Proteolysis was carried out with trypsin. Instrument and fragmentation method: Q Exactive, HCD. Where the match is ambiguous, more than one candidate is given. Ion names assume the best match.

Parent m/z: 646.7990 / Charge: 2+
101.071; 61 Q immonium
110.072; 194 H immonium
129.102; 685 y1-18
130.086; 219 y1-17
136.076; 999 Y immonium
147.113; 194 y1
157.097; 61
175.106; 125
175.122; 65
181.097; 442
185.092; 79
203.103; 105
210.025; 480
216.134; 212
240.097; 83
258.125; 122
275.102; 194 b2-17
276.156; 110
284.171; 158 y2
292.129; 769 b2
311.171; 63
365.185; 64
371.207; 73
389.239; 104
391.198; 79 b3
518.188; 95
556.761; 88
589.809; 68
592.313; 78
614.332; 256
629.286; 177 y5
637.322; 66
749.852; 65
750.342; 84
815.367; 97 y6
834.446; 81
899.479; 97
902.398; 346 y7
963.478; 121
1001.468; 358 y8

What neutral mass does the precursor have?
1291.583 Da; that is (m/z − 1.00728) times 2.

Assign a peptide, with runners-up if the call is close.
1. YQVSWSEEHK: very high